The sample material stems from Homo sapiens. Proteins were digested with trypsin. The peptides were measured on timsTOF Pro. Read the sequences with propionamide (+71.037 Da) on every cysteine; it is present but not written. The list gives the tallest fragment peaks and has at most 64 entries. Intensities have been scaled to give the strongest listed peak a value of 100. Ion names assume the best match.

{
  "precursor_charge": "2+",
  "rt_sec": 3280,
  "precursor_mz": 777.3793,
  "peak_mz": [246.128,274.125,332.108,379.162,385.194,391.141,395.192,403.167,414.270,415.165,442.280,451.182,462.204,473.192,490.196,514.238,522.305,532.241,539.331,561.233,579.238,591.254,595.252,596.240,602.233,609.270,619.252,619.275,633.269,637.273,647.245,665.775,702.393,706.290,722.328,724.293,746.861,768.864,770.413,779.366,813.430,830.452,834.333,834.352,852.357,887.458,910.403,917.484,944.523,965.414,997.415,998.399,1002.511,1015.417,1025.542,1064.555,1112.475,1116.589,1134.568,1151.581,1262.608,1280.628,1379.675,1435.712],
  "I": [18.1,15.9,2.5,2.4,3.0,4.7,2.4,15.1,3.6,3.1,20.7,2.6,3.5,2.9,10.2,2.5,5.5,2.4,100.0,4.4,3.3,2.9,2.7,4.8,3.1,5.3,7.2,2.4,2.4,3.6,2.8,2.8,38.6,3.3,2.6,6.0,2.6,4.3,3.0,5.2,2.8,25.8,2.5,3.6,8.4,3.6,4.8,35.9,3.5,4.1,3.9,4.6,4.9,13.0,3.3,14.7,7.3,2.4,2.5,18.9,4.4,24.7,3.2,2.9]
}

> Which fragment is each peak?
- y4, 442.280
- y5 +P, 539.331
- y6 +Y, 702.393
- y7 +Q, 830.452
- y8 +S, 917.484
- y9 +F, 1064.555
- y10 +S, 1151.581
- y11 +E, 1280.628
- b2 +CV, 274.125
- b3 +E, 403.167
- b4 +S, 490.196
- b5 +F, 637.273
- b6 +S, 724.293
- b7 +Q, 852.357
- b8 +Y, 1015.417
- b9 +P, 1112.475
- y5-NH3, 522.305
- y7-NH3, 813.430
- y10-NH3, 1134.568
- y11-H2O, 1262.608
- b5-H2O, 619.252
- b6-H2O, 706.290
- b7-H2O, 834.352
- b8-H2O, 997.415
- b8-NH3, 998.399
- a2, 246.128
- a4, 462.204
- a5, 609.270
- precursor-NH3++, 768.864
- int SQY, 379.162
- int ESFS, 451.182

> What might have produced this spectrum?
CVESFSQYPPLGR (0.99)

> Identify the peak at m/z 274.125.
The signal at m/z 274.125 is annotated b2: the first 2 residues (CV), charge 1+.

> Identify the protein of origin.
Elongation factor 1-alpha 2 (EEF1A2, Q05639), residues 411 to 423.

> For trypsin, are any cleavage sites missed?
Zero.